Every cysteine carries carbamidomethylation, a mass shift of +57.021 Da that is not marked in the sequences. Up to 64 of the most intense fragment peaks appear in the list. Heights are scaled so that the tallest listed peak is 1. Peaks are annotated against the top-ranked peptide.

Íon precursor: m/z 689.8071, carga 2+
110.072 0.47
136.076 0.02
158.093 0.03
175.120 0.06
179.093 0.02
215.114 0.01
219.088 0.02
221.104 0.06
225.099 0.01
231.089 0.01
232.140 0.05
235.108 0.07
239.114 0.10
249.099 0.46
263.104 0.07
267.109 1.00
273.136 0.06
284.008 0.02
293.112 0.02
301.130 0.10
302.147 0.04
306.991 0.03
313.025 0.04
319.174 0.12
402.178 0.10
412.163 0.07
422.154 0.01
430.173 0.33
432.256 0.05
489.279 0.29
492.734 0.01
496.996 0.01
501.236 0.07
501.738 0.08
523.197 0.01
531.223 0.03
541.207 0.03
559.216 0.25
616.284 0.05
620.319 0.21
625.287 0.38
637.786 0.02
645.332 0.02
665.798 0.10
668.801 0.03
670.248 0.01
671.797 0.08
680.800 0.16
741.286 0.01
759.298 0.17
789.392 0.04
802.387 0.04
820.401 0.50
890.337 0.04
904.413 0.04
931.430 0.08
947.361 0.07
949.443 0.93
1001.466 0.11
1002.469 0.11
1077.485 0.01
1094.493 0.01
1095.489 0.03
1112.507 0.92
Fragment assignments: y1 +R at 175.120; y2 +G at 232.140; y3 +S at 319.174; y4 +L at 432.256; y5 +G at 489.279; y6 +M at 620.319; y8 +EA at 820.401; y9 +E at 949.443; y10 +Y at 1112.507; y11^2 +H at 625.287; b2 +[Acetyl]-SH at 267.109; b3 +Y at 430.173; b4 +E at 559.216; b6 +EA at 759.298; b7 +M at 890.337; b8 +G at 947.361; y1-NH3 at 158.093; y2-NH3 at 215.114; y3-NH3 at 302.147; y8-H2O at 802.387; y9-H2O at 931.430; y10-H2O at 1094.493; y10-NH3 at 1095.489; y11-H2O^2 at 616.284; b2-H2O at 249.099; b3-H2O at 412.163; b4-H2O at 541.207; b5-H2O at 670.248; b6-H2O at 741.286; a2 at 239.114; a3 at 402.178; a4 at 531.223; precursor-H2O^2 at 680.800; internal-HY-CO at 273.136; internal-YE at 293.112; internal-HY at 301.130; internal-YEE at 422.154; imm. H at 110.072; imm. Y at 136.076
Peptide call: [Acetyl]-SHYEEAMGLSGR
Reliability: firm
Elemental formula: C57H87N17O21S
Theoretical neutral mass: 1377.5983 Da
Bond coverage: 10 of 11
From protein: NFATC2-interacting protein (NFATC2IP, Q8NCF5)
Protein positions: 376-387
Organism: Homo sapiens
Observed mass: 1377.600 Da

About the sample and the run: organism=Homo sapiens. Frag. method: HCD.